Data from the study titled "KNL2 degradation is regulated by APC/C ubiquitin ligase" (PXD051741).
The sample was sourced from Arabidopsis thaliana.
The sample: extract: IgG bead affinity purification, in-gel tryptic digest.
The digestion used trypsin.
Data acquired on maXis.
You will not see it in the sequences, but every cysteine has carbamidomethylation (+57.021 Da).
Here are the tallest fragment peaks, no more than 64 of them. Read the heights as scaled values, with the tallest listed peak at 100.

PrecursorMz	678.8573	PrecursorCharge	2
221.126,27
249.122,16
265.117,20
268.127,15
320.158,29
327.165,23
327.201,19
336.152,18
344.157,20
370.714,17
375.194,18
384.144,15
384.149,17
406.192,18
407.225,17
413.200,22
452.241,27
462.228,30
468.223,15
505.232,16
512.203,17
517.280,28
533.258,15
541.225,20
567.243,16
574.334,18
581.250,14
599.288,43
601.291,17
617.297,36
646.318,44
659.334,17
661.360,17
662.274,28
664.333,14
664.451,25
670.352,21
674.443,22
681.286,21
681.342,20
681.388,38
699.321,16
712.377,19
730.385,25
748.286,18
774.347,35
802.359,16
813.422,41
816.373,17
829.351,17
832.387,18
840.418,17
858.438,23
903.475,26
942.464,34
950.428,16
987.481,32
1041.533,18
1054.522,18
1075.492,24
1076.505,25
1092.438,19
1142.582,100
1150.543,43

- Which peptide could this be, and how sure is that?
  TITVETIHSAER
Confidence in the match: near certain, 99%

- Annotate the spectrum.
  y_3 = 375.194; y_4 = 462.228; y_5 = 599.288; precursor-NH3²⁺ = 670.352; y_6 = 712.377; y_7 = 813.422; y_8 = 942.464; y_9 = 1041.533; y_10 = 1142.582

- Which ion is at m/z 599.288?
  The identity of the m/z 599.288 peak is y_5: the last 5 residues (HSAER), charge 1+.

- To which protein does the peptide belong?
  AT3g49800/T16K5_150 (T16K5.150, Q9M2X8), residues 315 to 326 (shared; other genes: 1).

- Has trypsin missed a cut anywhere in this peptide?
  Count: 0.